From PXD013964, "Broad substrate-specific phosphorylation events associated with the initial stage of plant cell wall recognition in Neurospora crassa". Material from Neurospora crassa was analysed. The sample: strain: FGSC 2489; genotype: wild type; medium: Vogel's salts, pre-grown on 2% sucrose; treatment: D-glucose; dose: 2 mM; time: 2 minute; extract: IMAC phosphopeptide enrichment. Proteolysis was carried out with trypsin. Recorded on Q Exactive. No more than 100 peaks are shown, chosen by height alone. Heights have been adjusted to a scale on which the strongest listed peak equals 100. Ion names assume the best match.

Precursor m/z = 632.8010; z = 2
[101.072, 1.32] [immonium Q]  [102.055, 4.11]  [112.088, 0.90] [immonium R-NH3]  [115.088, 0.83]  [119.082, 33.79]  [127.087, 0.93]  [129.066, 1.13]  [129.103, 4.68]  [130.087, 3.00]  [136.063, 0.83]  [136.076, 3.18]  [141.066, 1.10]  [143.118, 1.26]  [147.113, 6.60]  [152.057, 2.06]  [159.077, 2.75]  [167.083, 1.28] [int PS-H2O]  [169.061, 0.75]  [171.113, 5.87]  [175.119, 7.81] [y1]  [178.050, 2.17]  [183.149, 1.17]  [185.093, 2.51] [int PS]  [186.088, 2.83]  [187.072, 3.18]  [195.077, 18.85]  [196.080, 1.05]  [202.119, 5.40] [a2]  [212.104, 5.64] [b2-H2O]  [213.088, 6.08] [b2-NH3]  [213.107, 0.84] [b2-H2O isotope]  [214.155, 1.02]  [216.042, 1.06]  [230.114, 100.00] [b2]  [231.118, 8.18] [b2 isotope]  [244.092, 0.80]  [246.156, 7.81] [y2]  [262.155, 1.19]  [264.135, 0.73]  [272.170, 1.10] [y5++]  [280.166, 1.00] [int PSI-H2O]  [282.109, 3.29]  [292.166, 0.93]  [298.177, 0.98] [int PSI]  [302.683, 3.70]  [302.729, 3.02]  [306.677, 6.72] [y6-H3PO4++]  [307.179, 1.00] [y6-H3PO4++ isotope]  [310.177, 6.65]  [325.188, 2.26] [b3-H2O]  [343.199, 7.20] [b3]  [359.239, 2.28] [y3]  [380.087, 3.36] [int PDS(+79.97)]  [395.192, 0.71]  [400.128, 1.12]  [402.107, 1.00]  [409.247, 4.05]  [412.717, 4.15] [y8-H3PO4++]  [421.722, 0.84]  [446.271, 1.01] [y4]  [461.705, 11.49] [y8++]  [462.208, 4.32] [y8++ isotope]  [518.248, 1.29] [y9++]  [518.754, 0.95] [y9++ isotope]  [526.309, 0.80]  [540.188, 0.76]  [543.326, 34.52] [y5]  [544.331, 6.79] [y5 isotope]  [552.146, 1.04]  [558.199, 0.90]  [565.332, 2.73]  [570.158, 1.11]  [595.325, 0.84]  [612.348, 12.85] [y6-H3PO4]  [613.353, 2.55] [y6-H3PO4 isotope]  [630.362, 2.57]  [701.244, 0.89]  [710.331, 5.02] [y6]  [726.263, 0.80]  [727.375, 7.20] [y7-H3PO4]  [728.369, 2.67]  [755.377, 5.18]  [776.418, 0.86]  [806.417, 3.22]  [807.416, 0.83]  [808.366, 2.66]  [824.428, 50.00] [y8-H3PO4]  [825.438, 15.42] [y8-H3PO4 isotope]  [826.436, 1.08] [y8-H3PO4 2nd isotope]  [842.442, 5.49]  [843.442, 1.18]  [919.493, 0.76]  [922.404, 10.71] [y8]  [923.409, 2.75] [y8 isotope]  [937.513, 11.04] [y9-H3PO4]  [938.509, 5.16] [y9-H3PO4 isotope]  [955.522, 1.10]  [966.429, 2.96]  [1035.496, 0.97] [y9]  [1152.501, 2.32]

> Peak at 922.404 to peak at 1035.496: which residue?
Measured gap 113.092 versus residue mass 113.084: a match to leucine or isoleucine (L/I).

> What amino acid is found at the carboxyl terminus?
Arginine, written R.

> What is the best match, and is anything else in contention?
TQLPDS(+79.97)PSIAR - very strong

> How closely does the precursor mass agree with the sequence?
Taking 632.8003 as the calculated m/z, the error equals +1.1 ppm.

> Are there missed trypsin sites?
Count: 0.